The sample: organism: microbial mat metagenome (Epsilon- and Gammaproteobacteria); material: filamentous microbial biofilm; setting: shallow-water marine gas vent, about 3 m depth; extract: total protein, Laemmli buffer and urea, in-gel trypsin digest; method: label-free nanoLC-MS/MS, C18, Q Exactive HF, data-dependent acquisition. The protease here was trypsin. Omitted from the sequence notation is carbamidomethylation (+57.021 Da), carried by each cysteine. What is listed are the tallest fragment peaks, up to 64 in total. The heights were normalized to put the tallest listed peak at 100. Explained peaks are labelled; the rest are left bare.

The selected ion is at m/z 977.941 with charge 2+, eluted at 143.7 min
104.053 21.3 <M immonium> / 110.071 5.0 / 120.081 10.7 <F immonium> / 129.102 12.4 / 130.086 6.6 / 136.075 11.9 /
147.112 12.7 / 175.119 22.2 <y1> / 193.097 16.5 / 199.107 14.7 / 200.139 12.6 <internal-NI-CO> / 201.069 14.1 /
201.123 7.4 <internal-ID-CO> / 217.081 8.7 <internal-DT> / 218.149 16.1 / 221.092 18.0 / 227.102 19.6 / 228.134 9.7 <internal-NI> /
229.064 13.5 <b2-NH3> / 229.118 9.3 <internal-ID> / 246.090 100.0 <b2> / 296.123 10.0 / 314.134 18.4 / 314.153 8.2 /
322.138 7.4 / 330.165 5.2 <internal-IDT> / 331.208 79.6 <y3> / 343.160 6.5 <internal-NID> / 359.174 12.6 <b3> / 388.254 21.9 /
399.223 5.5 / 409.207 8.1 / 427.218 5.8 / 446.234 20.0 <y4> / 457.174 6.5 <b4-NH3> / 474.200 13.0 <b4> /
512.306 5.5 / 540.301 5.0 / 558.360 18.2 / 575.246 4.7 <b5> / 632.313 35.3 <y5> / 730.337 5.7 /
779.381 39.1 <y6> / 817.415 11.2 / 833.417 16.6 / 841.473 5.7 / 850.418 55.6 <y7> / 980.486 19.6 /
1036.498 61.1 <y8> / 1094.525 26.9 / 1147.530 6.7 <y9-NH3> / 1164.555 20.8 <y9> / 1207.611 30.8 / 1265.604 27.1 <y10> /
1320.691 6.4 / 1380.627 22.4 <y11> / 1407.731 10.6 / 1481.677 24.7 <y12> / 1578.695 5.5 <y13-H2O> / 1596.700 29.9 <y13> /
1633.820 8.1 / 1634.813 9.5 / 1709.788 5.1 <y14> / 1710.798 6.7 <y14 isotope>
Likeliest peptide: MNIDTDTQWAFWDGVR, probability 99%
Calculated monoisotopic mass: 1953.8679 Da | Matched intensity: 63% | Neutral mass: 1953.867 Da | Stretches of unproven order: M1-N2, G14-V15
Probably mixed in: GYTPESILNFCDGIGIAK, 2+, precursor 977.99. Ions: 147.112 y1, 218.149 y2, 221.092 b2, 322.138 b3, 388.254 y4, 558.360 y6, 833.417 y8, 980.486 y9, 1094.525 y10, 1207.611 y11, 1320.691 y12, 1407.731 y13, 1633.820 y15